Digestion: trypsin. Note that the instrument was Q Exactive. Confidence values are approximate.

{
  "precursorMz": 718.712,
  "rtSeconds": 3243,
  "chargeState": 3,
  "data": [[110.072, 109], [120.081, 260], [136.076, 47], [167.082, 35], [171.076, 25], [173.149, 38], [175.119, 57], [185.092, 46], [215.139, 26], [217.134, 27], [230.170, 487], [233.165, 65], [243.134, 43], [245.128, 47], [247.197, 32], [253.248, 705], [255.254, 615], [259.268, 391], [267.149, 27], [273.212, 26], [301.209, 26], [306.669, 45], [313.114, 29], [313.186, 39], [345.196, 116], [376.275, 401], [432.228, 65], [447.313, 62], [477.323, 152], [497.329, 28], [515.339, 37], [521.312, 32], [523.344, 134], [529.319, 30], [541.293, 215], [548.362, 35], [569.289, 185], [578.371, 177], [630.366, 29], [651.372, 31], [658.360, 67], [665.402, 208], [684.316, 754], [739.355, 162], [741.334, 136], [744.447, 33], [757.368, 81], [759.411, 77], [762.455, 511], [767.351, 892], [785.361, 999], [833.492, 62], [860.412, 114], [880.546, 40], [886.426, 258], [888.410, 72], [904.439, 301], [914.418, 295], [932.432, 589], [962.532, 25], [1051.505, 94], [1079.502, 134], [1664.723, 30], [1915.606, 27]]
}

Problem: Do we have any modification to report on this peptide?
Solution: Yes - a TMT 6/10/11-plex tag on the N-terminus and a TMT 6/10/11-plex tag on K15.

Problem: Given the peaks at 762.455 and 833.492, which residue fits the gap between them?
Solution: It works out to 71.037, which fits alanine (A) (residue mass 71.037).

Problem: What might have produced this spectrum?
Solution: [TMT6plex]-DSHDTFFLEAPSTTK[TMT6plex] (99%)

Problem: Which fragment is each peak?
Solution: 376.275: y1 +K[TMT6plex], 477.323: y2 +T, 578.371: y3 +T, 665.402: y4 +S, 762.455: y5 +P, 833.492: y6 +A, 962.532: y7 +E, 345.196: b1 +[TMT6plex]-D, 432.228: b2 +S, 569.289: b3 +H, 684.316: b4 +D, 785.361: b5 +T, 932.432: b6 +F, 1079.502: b7 +F, 744.447: y5-H2O, 767.351: b5-H2O, 914.418: b6-H2O, 541.293: a3, 757.368: a5, 904.439: a6, 1051.505: a7, 167.082: int. PS-H2O, 185.092: int. PS, 215.139: int. LE-CO, 243.134: int. LE, 110.072: Imm-H, 120.081: Imm-F, 230.170: whole tag

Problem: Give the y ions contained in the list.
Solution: y1, y2, y3, y4, y5, y6 and y7.

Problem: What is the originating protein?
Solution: phenylalanine--tRNA ligase (KIW84_074277, A0A9D4VRW7, Pisum sativum), residues 263 to 277.

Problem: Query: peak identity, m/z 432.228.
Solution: The peak at m/z 432.228 belongs to b2, i.e. the first 2 residues (DS), charge 1+.

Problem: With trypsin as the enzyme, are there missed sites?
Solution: No site was missed.